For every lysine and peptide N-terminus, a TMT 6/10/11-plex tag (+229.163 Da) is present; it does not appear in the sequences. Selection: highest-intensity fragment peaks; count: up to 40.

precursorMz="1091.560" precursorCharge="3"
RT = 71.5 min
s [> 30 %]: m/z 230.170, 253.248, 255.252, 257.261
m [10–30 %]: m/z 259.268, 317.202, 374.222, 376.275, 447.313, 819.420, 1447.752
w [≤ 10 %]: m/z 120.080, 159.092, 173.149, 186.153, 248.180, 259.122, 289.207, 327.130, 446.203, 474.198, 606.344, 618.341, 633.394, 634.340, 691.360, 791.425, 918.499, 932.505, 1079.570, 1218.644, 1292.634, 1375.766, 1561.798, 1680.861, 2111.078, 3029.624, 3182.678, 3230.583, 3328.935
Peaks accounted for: 376.275 = y1 | 447.313 = y2 | 633.394 = y3 | 918.499 = y6 | 317.202 = b1 | 374.222 = b2 | 634.340 = b4 | 691.360 = b5 | 819.420 = b6 | 932.505 = b7 | 1079.570 = b8 | 618.341 = b9++ | 1447.752 = b11 | 1561.798 = b12 | 1218.644 = b9-NH3 | 289.207 = a1 | 606.344 = a4 | 791.425 = a6 | 327.130 = internal PDN | 446.203 = internal PYGQ | 474.198 = internal PDNF | 120.080 = imm(F) | 159.092 = imm(W) | 230.170 = whole tag
Proposed sequence: SGPYGQIFRPDNFVFGQSGAGNNWAK (0.99)
Elemental formula: C144[13C]8H220N38[15N]2O41; Calculated mass: 3271.6569 Da; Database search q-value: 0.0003; Neutral mass: 3271.658 Da; Order not shown by the fragments: P3-Y4, P10-D11, F13-A20, G21-N23

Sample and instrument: The sample material stems from Lathyrus oleraceus subsp. oleraceus. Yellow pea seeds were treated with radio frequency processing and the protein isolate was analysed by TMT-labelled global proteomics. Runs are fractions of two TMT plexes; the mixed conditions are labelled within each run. Sample details: material: seed protein isolate. The proteins had been digested by trypsin. The mass spectrometer used for acquisition was Q Exactive.